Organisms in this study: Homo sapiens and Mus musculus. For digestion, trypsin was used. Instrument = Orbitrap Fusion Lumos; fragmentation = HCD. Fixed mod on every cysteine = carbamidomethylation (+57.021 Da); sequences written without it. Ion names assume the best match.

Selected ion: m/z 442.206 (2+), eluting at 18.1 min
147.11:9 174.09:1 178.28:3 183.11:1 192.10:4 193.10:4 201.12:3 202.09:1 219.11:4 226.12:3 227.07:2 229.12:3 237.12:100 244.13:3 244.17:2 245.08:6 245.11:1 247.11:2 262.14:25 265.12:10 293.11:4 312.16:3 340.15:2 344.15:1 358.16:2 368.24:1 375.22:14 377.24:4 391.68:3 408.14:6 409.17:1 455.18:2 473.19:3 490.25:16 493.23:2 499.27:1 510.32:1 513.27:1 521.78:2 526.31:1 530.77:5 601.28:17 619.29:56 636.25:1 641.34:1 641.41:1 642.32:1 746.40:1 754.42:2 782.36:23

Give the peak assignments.
147.11 y1 +K, 262.14 y2 +D, 375.22 y3 +I, 490.25 y4 +D, 619.29 y5 +E, 782.36 y6 +Y, 391.68 y6++, 265.12 b2 +TY, 244.13 y2-H2O, 245.11 y2-NH3, 601.28 y5-H2O, 247.11 b2-H2O, 237.12 a2, 201.12 internal DI-CO, 227.07 internal ED-H2O, 229.12 internal DI, 245.08 internal ED, 293.11 internal YE, 340.15 internal EDI-H2O, 344.15 internal DID, 358.16 internal EDI, 408.14 internal YED, 473.19 internal EDID

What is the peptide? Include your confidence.
- TYEDIDK, 99%

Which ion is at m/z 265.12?
For m/z 265.12, the assignment is b2: the first 2 residues (TY), charge 1+.